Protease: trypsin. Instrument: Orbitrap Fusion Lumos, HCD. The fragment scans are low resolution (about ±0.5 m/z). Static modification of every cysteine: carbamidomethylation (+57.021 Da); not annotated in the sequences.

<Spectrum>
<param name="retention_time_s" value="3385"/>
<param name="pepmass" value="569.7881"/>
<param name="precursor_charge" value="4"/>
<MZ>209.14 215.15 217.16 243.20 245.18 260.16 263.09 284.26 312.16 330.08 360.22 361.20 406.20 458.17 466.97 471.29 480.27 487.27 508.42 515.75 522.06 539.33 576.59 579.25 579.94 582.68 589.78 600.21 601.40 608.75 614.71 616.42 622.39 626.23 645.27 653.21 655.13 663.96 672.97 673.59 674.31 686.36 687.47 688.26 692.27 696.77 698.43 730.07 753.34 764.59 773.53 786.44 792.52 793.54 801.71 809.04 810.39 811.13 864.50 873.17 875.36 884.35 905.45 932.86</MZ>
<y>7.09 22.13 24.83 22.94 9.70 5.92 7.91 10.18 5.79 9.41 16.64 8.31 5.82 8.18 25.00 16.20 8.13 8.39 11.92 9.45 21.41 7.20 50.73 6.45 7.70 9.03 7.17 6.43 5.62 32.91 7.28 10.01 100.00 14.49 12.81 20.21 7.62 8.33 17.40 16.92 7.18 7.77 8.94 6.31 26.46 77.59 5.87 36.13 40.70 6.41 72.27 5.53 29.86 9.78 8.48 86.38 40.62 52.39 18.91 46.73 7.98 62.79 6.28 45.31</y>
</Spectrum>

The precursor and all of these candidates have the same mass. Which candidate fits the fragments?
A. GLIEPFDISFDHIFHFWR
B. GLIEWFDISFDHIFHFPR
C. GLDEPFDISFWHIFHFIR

GLIEPFDISFDHIFHFWR, listed as A.

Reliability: 99%
What each peak is: 284.26 = b3, 508.42 = y3, 522.06 = y7 2+, 579.25 = y8 2+, 589.78 = y13 3+, 608.75 = b11-H2O 2+, 622.39 = y14 3+, 645.27 = y4, 653.21 = y9 2+, 686.36 = b12 2+, 687.47 = y10-H2O 2+, 696.77 = y10 2+, 753.34 = y11 2+, 792.52 = y5, 793.54 = y5 iso1, 810.39 = y12 2+, 884.35 = y13 2+, 905.45 = y6, 932.86 = y14 2+